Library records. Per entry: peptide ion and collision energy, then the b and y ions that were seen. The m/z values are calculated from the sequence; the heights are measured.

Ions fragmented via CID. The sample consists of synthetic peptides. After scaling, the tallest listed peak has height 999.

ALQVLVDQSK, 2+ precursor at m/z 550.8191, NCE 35
185.128 90 b2
234.145 80 y2
313.187 400 b3
345.195 50 y6^2+
362.203 140 y3
412.255 380 b4
458.759 729 y8^2+
477.230 869 y4
515.301 40 y9^2+
525.340 709 b5
576.299 999 y5
624.408 609 b6
689.383 809 y6
739.435 120 b7
788.451 729 y7
867.493 110 b8
916.510 220 y8
954.525 90 b9

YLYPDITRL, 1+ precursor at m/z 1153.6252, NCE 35
389.251 250 y3
440.218 20 b3
502.335 999 y4
652.298 30 b5
714.414 180 y6
765.382 60 b6
866.429 30 b7
877.478 120 y7
990.562 50 y8
1022.531 549 b8

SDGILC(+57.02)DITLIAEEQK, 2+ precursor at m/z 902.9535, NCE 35
260.088 10 b3
275.171 20 y2
373.172 80 b4
404.214 90 y3
486.256 100 b5
533.257 300 y4
580.314 10 y10^2+
604.294 999 y5
646.286 70 b6
660.329 20 y11^2+
716.871 80 y12^2+
717.378 589 y6
761.313 100 b7
773.413 50 y13^2+
801.924 60 y14^2+
830.462 320 y7
874.398 400 b8
931.509 579 y8
975.445 120 b9
1044.594 190 y9
1088.529 280 b10
1159.620 420 y10
1201.613 480 b11
1272.650 210 b12
1319.651 759 y11
1401.693 130 b13
1432.735 599 y12
1530.736 50 b14
1602.841 30 y14
1658.794 60 b15

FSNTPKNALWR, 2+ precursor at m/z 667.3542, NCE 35
235.108 27 b2
338.177 13 b6^2+
349.151 13 b3
361.198 54 y2
442.759 67 y7^2+
450.198 40 b4
474.282 40 y3
493.283 81 y8^2+
545.319 122 y4
547.251 27 b5
550.304 122 y9^2+
580.298 95 b10^2+
593.820 149 y10^2+
659.362 999 y5
787.457 40 y6
789.389 13 b7
860.426 27 b8
884.510 675 y7
973.510 40 b9
985.558 67 y8
1099.601 27 y9
1159.589 67 b10
1186.633 27 y10

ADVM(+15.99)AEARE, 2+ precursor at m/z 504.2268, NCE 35
148.060 20 y1
187.071 60 b2
286.140 120 b3
288.143 20 y5^2+
304.162 190 y2
361.661 110 y6^2+
375.199 400 y3
411.195 999 y7^2+
430.700 480 b8^2+
433.175 350 b4
468.708 70 y8^2+
575.278 659 y5
633.255 140 b6
704.292 120 b7
722.314 500 y6
821.382 70 y7
860.393 220 b8
936.409 10 y8

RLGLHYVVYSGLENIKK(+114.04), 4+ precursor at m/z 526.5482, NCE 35
251.671 30 y3^2+
261.156 160 y1
280.501 40 b7^3+
289.182 130 b5^2+
308.692 110 y4^2+
327.214 20 b3
370.714 250 b6^2+
373.214 90 y5^2+
389.251 370 y2
396.889 20 b10^3+
415.896 40 b11^3+
420.248 390 b7^2+
422.235 20 y10^3+
429.756 100 y6^2+
440.298 60 b4
453.591 140 b12^3+
455.258 80 y11^3+
458.267 70 y7^2+
469.782 519 b8^2+
496.605 190 b13^3+
501.783 80 y8^2+
502.335 290 y3
509.612 90 y12^3+
534.619 60 b14^3+
551.314 250 b9^2+
555.298 30 y13^3+
572.314 170 b15^3+
577.357 140 b5
583.314 180 y9^2+
592.993 20 y14^3+
594.830 240 b10^2+
612.000 20 y15^3+
615.012 969 b16^3+
616.378 729 y4
623.341 999 b11^2+
632.848 110 y10^2+
649.695 30 y16^3+
679.883 629 b12^2+
740.420 50 b6
744.404 549 b13^2+
745.420 490 y5
763.914 40 y12^2+
801.425 250 b14^2+
839.489 40 b7
858.504 140 y6
888.986 10 y14^2+
915.526 20 y7
922.015 30 b16^2+
938.557 60 b8
1002.558 20 y8
1245.674 20 b11

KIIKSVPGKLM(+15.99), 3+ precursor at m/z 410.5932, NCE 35
242.186 30 b2
279.137 10 y2
281.157 999 y5^2+
330.691 20 y6^2+
335.237 80 b6^2+
355.270 90 b3
383.763 80 b7^2+
438.255 30 y8^2+
464.254 80 y4
483.365 80 b4
494.797 80 y9^2+
551.339 200 y10^2+
561.307 639 y5
660.375 10 y6
669.466 130 b6
747.407 30 y7

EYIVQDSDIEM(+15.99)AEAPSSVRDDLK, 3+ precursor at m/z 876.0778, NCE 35
260.197 10 y2
293.113 60 b2
375.224 10 y3
406.197 70 b3
460.246 20 y8^2+
505.266 30 b4
508.772 80 y9^2+
544.291 110 y10^2+
608.812 30 y11^2+
633.324 20 b5
644.331 30 y12^2+
717.848 40 y13^2+
748.351 10 b6
782.370 100 y14^2+
838.912 70 y15^2+
896.425 90 y16^2+
939.941 300 y17^2+
997.455 809 y18^2+
1016.537 20 y9
1061.484 999 y19^2+
1063.494 40 b9
1111.018 709 y20^2+
1167.560 240 y21^2+
1184.018 30 b21^2+

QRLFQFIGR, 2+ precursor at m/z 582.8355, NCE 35
175.119 110 y1
232.140 180 y2
285.167 200 b2
310.679 20 y5^2+
337.193 30 b5^2+
345.224 170 y3
384.214 20 y6^2+
398.251 50 b3
410.727 30 b6^2+
440.756 10 y7^2+
492.293 440 y4
495.780 30 b8^2+
518.806 170 y8^2+
545.319 140 b4
620.352 310 y5
673.378 240 b5
767.420 490 y6
820.446 320 b6
880.504 999 y7
933.531 280 b7
990.552 380 b8

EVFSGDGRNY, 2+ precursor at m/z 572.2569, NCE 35
182.081 50 y1
229.118 170 b2
296.124 70 y2
376.187 90 b3
384.667 70 y7^2+
452.225 50 y3
458.201 999 y8^2+
463.219 100 b4
481.720 150 b9^2+
507.736 20 y9^2+
509.247 380 y4
520.240 30 b5
624.274 260 y5
635.267 60 b6
681.295 799 y6
768.327 769 y7
848.390 70 b8
915.396 649 y8
962.433 50 b9

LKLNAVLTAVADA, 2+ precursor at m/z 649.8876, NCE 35
205.082 95 y2
242.186 63 b2
276.119 179 y3
355.270 32 b3
375.187 116 y4
427.279 63 b8^2+
446.225 126 y5
462.797 32 b9^2+
469.313 53 b4
512.332 168 b10^2+
540.350 221 b5
547.272 442 y6
547.850 189 b11^2+
593.346 63 y12^2+
605.364 999 b12^2+
639.419 536 b6
660.356 189 y7
752.503 589 b7
759.425 147 y8
830.462 42 y9
853.551 368 b8
924.588 494 b9
944.505 21 y10
1023.656 841 b10
1057.589 536 y11
1094.693 452 b11
1185.684 42 y12

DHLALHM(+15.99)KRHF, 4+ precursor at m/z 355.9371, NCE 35
166.086 150 y1
253.093 200 b2
291.150 100 y6^3+
294.174 33 y4^2+
303.145 17 y2
321.501 50 b8^3+
328.845 150 y7^3+
344.182 300 b6^2+
366.177 67 b3
367.692 83 y5^2+
373.534 17 b9^3+
390.218 316 y9^3+
417.700 33 b7^2+
419.221 999 b10^3+
436.221 450 y6^2+
437.214 233 b4
459.246 17 y3
492.763 117 y7^2+
528.282 83 y8^2+
550.298 33 b5
559.798 17 b9^2+